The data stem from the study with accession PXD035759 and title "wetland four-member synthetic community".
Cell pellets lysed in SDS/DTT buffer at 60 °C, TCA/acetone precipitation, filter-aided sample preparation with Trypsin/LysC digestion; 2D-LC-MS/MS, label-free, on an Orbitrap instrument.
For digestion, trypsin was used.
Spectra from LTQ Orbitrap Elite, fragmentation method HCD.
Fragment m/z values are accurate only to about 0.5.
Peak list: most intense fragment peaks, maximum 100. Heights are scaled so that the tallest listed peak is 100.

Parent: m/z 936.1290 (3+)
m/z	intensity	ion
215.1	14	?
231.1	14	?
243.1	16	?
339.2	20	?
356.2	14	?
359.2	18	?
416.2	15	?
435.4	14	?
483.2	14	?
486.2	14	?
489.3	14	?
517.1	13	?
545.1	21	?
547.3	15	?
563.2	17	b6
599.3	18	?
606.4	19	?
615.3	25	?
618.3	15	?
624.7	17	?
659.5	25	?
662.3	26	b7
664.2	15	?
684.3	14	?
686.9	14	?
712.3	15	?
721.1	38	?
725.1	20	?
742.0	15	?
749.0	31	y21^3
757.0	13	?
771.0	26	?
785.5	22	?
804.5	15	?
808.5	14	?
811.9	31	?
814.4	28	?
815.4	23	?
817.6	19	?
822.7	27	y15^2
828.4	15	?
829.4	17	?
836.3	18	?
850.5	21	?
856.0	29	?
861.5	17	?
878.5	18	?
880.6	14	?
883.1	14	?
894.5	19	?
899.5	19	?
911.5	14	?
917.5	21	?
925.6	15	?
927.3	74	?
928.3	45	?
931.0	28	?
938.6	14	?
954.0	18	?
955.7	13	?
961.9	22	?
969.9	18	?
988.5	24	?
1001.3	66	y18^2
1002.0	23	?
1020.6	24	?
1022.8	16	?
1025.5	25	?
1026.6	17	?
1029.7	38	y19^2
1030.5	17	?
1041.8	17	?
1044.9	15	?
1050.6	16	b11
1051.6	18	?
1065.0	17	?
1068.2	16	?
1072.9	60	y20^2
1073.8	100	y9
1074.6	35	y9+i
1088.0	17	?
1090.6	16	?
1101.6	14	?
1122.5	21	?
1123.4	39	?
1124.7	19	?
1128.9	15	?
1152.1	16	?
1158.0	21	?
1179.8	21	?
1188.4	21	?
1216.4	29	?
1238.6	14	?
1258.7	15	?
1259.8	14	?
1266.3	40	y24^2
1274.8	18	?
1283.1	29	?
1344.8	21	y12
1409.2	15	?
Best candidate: GAFTGEVSGPM(+15.99)LADLGVDYVIIGHSER
Conf.: fairly high
Chemical formula: C123H192N32O41S; Calculated monoisotopic mass: 2805.3643 Da; Precursor mass error: +0.3 ppm; Matched intensity: 22%; Source protein: Multifunctional fusion protein (tpiA, B8I4U5); Location: 469-495; Neutral mass: 2805.365 Da; Order not shown by the fragments: G1-F3, T4-E6, P10-M11, A13-L15, G16-D18, Y19-R27